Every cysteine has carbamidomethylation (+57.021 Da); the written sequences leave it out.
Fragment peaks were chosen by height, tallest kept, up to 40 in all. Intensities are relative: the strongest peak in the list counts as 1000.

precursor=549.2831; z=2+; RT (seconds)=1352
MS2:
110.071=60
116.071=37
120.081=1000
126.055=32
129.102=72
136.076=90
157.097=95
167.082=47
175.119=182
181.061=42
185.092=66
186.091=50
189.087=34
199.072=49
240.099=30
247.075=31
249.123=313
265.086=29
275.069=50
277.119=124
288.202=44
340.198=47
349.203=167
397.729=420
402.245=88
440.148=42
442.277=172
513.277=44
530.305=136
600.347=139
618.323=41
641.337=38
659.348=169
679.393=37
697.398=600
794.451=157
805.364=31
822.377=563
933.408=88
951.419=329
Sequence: ESSPPGTPIGR (confidence 0.99)
Modified residues: none
Chemical formula: C46H76N14O17
Cleavages seen: 5 of 10
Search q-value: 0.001
From protein: Cadherin-6 (CDH6, P55285)
Position in protein: 279-289
Protein's organism: Homo sapiens
Precursor neutral mass: 1096.552 Da
Assigned peaks: 175.119 y(1) | 442.277 y(4) | 600.347 y(6) | 697.398 y(7) | 349.203 y(7)++ | 794.451 y(8) | 397.729 y(8)++ | 679.393 y(7)-H2O | 340.198 y(7)-H2O++ | 199.072 b(2)-H2O | 189.087 a(2)

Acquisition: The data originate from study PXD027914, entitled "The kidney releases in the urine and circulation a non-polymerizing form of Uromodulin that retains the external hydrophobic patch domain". The biological source of the sample is Homo sapiens. Sample conditions: material: urine; method: Orbitrap Exploris 480, FAIMS 3 compensation voltages, 180 min gradient. Enzymatic digestion was performed using trypsin. Acquired with HCD fragmentation.